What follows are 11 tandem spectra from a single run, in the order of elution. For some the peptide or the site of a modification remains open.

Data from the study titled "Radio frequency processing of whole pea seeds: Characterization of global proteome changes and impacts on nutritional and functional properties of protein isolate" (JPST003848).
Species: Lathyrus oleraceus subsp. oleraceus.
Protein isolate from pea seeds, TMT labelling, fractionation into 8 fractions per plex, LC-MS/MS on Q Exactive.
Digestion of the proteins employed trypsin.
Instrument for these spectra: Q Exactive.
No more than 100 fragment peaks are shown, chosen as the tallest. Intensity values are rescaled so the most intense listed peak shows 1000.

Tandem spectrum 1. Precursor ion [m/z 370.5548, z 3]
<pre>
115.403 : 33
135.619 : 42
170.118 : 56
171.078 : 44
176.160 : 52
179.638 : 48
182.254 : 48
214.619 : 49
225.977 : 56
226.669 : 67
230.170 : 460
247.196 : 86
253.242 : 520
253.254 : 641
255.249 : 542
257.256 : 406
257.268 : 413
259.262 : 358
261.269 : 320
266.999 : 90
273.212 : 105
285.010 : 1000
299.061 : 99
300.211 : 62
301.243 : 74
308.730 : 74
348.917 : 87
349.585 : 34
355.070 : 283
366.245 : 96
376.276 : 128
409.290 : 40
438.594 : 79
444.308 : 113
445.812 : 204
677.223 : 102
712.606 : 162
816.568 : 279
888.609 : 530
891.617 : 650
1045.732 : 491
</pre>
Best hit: unidentified

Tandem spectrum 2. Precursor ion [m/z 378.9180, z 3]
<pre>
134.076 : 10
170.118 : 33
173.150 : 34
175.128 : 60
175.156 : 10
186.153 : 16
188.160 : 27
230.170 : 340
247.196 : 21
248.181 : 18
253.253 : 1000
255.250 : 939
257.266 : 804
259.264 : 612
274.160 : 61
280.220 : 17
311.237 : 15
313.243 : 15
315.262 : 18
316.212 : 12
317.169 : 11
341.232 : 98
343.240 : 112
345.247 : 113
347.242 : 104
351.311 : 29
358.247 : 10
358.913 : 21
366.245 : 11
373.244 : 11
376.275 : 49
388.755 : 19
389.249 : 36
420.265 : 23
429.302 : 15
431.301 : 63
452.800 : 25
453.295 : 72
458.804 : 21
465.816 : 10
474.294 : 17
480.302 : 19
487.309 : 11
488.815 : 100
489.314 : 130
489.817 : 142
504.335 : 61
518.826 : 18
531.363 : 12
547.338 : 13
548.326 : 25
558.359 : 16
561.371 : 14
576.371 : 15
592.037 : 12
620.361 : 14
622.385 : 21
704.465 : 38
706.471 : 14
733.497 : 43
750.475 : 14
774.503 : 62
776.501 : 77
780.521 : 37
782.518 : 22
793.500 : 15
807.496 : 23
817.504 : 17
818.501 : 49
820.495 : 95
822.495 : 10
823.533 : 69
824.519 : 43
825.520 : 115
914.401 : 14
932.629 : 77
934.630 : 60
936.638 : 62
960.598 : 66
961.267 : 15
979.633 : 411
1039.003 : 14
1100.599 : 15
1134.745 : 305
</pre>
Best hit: unassigned

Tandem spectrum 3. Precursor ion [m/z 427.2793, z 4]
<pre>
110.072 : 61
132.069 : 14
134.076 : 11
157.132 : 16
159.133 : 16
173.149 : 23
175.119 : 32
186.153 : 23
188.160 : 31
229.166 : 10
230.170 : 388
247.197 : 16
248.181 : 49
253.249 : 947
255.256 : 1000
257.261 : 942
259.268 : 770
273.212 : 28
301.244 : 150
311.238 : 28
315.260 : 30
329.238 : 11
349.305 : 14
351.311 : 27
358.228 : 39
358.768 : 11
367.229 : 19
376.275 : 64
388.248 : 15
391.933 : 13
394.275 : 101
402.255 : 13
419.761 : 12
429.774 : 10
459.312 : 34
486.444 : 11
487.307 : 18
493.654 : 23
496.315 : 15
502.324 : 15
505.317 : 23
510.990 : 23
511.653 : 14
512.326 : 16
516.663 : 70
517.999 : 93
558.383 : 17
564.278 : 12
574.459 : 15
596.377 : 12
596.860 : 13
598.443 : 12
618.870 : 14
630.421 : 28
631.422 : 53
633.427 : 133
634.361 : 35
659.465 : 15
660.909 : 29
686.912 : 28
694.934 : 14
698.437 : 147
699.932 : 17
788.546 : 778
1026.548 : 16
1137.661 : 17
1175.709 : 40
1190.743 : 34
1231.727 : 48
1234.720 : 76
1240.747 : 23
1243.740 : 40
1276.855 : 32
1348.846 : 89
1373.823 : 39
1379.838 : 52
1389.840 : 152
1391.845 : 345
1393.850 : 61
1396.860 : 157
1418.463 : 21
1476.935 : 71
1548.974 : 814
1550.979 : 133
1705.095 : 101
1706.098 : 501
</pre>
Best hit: no peptide assigned

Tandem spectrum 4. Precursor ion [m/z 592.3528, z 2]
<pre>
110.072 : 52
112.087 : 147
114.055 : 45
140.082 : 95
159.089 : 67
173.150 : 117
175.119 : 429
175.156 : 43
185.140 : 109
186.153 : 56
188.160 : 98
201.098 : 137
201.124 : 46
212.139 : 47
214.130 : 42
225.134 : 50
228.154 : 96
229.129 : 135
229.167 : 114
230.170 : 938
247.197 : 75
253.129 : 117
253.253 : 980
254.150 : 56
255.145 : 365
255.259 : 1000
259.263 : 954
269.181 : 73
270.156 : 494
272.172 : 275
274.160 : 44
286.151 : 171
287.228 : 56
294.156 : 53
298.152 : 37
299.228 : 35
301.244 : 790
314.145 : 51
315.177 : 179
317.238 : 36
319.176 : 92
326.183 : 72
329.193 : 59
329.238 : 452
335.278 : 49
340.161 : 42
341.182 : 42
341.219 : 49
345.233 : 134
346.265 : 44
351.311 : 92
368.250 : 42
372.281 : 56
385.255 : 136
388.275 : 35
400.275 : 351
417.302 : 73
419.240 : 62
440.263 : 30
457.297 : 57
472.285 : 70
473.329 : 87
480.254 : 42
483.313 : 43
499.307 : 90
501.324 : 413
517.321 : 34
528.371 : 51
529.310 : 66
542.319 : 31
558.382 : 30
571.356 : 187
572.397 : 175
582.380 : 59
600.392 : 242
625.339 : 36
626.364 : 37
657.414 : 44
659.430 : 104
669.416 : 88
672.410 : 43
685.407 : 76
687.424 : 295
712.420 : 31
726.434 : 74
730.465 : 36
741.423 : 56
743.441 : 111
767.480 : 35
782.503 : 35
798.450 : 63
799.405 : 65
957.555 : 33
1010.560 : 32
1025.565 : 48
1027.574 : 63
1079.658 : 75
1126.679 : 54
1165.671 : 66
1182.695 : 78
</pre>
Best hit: (+229.16)-VNLDQLPR (confidence 45%)
Interpreted peaks: y1 at 175.12; y2 at 272.17; y3 at 385.26; y6 at 741.42; b1 at 329.24; y2-NH3 at 255.15; a1 at 301.24; a3 at 528.37; imm R-NH3 at 112.09; tag ion at 230.17

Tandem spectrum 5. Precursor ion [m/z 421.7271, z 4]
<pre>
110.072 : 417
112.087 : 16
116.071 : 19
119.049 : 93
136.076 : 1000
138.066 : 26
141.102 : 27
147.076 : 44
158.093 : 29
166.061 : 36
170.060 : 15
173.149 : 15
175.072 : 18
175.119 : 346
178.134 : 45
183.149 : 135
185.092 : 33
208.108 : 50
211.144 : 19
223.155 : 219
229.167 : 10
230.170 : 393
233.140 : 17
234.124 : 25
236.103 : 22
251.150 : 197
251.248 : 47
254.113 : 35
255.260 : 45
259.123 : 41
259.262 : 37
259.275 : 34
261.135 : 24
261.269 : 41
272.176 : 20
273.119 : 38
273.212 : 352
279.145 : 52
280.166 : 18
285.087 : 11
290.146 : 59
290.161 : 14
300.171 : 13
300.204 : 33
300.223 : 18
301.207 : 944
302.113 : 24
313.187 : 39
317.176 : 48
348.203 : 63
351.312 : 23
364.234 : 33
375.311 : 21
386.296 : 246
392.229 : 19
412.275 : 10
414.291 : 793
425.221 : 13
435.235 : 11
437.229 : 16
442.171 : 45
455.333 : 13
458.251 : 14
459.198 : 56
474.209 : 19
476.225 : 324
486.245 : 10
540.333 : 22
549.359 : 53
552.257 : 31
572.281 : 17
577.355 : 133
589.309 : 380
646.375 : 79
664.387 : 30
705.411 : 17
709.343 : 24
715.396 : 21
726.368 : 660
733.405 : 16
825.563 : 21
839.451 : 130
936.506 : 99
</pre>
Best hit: unassigned
Some peaks fit a peptide that may have been co-isolated: (+229.16)-ALYSSPIHIWDR/4 at m/z 422.48, with y1 at 175.12; y2 at 290.15; b2 at 414.29; y3 at 476.23; b3 at 577.36; y4 at 589.31; b4 at 664.39; y5 at 726.37; y6 at 839.45; y7 at 936.51

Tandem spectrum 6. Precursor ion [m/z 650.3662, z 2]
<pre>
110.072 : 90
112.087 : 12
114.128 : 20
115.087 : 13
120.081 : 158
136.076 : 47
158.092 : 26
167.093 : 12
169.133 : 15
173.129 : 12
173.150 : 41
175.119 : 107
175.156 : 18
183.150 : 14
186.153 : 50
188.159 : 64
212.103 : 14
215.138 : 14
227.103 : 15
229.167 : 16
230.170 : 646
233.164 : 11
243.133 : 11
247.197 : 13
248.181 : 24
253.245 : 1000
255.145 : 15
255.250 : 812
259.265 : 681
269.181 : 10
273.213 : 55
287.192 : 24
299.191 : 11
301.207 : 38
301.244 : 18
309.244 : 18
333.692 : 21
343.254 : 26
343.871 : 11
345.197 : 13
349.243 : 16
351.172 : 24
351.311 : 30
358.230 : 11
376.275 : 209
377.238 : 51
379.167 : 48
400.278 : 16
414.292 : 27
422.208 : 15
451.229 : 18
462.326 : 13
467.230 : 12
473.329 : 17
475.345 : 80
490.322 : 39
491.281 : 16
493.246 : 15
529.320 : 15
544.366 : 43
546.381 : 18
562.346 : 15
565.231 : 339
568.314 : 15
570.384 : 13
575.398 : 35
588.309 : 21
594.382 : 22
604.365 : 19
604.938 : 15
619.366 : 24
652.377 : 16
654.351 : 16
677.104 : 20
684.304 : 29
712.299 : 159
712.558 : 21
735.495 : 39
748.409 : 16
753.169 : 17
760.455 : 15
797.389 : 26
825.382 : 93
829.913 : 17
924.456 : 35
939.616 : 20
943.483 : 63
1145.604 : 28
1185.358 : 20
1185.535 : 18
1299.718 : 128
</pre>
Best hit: [+229.1629]-C[+45.9877]ADFIVK[+229.1629] (confidence 65%)
Interpreted peaks: y1 at 376.28; y2 at 475.35; y4 at 735.50; b1 at 379.17; b3 at 565.23; b4 at 712.30; b5 at 825.38; b6 at 924.46; a1 at 351.17; a2 at 422.21; a4 at 684.30; a5 at 797.39; p at 1299.72; imm F at 120.08; tag ion at 230.17

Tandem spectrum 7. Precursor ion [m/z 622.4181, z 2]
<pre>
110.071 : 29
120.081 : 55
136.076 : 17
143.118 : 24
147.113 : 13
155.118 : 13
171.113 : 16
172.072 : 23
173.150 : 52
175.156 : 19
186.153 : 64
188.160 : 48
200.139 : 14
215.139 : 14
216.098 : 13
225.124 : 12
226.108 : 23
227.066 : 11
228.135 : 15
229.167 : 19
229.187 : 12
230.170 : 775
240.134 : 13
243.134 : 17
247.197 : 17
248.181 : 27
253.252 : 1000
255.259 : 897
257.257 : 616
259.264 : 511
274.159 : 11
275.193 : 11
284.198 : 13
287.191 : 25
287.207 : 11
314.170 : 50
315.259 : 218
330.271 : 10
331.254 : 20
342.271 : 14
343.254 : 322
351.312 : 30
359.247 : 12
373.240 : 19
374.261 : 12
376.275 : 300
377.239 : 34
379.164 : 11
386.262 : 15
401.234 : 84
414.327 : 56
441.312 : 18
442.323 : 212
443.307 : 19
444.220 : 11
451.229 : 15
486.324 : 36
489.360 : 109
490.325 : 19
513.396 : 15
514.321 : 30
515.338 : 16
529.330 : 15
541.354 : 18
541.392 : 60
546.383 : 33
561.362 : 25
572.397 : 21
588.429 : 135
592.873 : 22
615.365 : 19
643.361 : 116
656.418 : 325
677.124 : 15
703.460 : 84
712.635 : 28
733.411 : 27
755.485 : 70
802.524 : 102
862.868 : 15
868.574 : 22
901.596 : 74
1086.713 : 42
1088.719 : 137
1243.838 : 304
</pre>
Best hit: (+229.16)-LVVDVLK(+229.16) (confidence 85%)
Precursor error: -8.1 ppm
Bonds covered: 6 of 6
Interpreted peaks: y1 at 376.28; y2 at 489.36; y3 at 588.43; y4 at 703.46; y5 at 802.52; y6 at 901.60; b1 at 343.25; b2 at 442.32; b3 at 541.39; b4 at 656.42; b5 at 755.49; b6 at 868.57; y1-NH3 at 359.25; a1 at 315.26; a2 at 414.33; a3 at 513.40; p at 1243.84; internal-VVD at 314.17; tag ion at 230.17

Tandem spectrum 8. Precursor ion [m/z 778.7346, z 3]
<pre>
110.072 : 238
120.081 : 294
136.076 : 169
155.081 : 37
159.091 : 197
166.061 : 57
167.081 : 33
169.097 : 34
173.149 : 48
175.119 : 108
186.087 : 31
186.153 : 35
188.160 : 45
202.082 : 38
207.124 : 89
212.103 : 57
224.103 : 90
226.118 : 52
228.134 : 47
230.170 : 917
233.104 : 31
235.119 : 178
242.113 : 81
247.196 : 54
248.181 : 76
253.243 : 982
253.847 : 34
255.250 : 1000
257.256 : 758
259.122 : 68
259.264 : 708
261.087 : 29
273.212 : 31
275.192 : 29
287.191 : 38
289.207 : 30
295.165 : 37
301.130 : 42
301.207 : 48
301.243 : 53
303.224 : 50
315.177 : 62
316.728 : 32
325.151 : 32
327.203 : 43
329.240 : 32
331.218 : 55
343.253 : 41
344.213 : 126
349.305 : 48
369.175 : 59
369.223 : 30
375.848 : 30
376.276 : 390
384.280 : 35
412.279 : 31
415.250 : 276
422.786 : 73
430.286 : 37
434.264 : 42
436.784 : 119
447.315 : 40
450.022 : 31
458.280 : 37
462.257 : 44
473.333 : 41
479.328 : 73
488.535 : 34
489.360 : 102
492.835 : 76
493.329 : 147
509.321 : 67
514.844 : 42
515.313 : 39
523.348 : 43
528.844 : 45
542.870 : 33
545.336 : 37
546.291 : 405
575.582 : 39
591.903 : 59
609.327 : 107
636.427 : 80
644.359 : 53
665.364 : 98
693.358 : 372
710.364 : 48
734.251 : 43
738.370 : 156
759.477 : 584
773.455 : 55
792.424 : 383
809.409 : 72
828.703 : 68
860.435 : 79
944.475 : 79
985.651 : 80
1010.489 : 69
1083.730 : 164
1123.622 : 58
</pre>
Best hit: (+229.16)-TMFEASNQSASEWFIK(+229.16) (confidence 75%)
Interpreted peaks: y1 at 376.28; y2 at 489.36; y3 at 636.43; b1 at 331.22; b2 at 462.26; b3 at 609.33; b4 at 738.37; b5 at 809.41; b7 at 1010.49; a1 at 303.22; a2 at 434.26; imm F at 120.08; imm W at 159.09; tag ion at 230.17

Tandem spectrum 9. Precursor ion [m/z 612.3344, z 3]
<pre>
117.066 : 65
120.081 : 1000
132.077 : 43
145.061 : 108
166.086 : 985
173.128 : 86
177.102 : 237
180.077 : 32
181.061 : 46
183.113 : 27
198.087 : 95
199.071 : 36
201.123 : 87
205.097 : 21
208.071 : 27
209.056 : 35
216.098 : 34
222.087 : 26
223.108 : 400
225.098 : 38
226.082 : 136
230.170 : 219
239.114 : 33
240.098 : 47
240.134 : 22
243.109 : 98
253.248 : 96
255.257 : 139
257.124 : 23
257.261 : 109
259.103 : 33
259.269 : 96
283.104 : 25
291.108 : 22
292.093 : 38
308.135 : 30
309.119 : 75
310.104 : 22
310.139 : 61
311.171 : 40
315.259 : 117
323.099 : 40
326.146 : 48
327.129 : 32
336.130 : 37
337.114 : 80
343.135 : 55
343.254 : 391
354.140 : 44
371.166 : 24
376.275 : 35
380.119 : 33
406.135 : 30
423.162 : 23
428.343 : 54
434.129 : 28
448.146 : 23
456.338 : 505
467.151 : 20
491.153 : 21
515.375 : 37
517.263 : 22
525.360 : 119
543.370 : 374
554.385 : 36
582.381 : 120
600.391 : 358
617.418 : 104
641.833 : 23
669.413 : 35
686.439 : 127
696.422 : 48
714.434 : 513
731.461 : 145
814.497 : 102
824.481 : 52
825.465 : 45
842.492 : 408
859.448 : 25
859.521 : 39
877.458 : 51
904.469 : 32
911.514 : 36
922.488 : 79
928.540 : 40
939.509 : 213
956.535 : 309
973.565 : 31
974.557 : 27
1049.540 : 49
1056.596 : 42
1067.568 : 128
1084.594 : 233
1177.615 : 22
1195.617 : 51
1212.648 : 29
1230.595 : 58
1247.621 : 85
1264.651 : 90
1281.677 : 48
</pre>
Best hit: unidentified

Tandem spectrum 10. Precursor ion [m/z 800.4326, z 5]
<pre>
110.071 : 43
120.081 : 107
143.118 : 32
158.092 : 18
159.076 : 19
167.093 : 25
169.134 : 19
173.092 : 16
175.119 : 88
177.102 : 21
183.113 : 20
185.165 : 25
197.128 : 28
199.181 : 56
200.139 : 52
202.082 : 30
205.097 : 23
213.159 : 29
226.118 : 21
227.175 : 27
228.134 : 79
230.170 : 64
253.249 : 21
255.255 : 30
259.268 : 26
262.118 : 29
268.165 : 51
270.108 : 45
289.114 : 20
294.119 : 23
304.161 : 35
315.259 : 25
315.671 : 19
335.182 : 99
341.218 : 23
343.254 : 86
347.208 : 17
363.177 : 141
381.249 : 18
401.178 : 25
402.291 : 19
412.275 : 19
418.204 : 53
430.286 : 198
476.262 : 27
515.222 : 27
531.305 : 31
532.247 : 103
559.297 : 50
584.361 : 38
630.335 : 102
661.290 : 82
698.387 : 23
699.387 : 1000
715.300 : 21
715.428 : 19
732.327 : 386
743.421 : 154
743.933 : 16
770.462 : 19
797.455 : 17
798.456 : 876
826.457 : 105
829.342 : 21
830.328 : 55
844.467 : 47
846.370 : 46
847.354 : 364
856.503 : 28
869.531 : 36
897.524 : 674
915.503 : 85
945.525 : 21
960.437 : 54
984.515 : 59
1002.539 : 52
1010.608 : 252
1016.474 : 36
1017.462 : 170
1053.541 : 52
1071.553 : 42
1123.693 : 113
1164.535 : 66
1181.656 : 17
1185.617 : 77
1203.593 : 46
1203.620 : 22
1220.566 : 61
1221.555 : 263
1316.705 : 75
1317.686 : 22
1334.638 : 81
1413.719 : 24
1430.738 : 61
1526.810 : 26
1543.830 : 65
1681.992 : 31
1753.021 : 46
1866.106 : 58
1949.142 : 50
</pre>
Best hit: no reliable match
Some peaks fit a peptide that may have been co-isolated: (+229.16)-LSPGDVVIIPAGHPVAITASSNLNLLGFGINAENNER/5 at m/z 800.63, with y1 at 175.12; y2 at 304.16; y3 at 418.20; b2 at 430.29; y4 at 532.25; b4 at 584.36; y5 at 661.29; b5 at 699.39; y6 at 732.33; b6 at 798.46; y7 at 846.37; b7 at 897.52; b8 at 1010.61; y9 at 1016.47; b9 at 1123.69; y11 at 1220.57; b15 at 1681.99; b16 at 1753.02; b17 at 1866.11

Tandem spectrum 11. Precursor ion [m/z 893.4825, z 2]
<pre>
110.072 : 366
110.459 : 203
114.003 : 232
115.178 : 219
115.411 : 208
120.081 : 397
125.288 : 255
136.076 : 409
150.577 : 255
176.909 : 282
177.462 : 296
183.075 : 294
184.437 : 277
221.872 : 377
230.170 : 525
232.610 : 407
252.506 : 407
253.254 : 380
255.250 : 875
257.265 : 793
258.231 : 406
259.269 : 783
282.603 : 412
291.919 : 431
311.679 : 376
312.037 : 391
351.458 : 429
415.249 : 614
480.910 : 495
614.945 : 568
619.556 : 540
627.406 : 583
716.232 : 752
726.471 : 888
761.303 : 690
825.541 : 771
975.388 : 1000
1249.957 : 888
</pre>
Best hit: unidentified